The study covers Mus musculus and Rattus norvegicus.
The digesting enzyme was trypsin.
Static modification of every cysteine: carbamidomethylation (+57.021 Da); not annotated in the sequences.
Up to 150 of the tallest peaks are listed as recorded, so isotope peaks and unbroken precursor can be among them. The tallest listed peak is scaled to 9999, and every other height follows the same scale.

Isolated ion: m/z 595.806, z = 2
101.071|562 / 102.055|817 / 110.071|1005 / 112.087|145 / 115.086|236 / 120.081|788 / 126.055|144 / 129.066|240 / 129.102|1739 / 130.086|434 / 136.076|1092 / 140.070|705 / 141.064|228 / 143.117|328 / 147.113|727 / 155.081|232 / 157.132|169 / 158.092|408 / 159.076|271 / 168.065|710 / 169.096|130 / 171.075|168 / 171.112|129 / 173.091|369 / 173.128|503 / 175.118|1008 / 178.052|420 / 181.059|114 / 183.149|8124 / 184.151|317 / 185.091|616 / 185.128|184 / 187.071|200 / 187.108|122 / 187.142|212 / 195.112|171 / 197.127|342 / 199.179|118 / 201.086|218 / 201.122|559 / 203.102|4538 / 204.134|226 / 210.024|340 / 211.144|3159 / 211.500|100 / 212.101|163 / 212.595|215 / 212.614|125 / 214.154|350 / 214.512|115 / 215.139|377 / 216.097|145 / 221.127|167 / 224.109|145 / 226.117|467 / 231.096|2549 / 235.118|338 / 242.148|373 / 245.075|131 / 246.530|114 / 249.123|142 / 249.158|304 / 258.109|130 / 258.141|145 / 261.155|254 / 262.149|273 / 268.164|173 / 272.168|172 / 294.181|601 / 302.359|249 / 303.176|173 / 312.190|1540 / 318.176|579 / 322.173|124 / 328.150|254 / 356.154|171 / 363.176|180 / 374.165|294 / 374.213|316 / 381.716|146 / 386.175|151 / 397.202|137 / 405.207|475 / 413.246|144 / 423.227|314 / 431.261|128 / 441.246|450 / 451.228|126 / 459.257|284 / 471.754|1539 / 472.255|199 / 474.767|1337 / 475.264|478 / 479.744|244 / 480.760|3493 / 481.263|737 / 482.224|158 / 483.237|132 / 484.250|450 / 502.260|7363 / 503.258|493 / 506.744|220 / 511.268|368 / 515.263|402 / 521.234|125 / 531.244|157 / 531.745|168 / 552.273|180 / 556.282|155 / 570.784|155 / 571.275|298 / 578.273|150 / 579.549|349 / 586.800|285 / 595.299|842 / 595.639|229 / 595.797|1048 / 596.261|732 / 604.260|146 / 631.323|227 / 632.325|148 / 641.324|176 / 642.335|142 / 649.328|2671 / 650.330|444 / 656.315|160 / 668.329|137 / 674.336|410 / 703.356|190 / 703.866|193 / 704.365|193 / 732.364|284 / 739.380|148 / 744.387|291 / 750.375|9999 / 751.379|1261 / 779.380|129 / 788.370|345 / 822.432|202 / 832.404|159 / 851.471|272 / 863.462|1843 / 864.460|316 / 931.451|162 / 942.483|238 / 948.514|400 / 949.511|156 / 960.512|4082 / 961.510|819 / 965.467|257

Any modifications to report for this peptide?
No, there is none to report.

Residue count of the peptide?
It contains 12 residues.

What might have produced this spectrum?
{"TEPITFPSGGGK": "99%"}

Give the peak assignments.
102.055 E immonium, 120.081 F immonium, 129.102 y1-18, 130.086 y1-17, 147.113 y1, 183.149 int(PI-28), 184.151 int(PI-28) isotope, 185.091 int(PS), 187.108 y2-17, 187.142 int(IT-28), 197.127 int(IT-18), 203.102 a2, 204.134 y2, 211.144 int(PI), 215.139 int(IT), 221.127 int(TF-28), 231.096 b2, 249.123 int(TF), 261.155 y3, 294.181 int(PIT-18), 312.190 int(PIT), 318.176 y4, 328.150 b3, 356.154 int(PSGGG), 405.207 y5, 423.227 b4-18, 459.257 int(PITF), 471.754 y10-18^2+, 472.255 y10-18^2+ isotope, 480.760 y10^2+, 481.263 y10^2+ isotope, 484.250 y6-18, 502.260 y6, 503.258 y6 isotope, 586.800 parent-18^2+, 595.797 parent^2+, 631.323 y7-18, 632.325 y7-18 isotope, 649.328 y7, 650.330 y7 isotope, 732.364 y8-18, 750.375 y8, 751.379 y8 isotope, 863.462 y9, 864.460 y9 isotope, 960.512 y10, 961.510 y10 isotope

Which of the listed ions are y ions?
y1, y2, y3, y4, y5, y6, y7, y8, y9 and y10.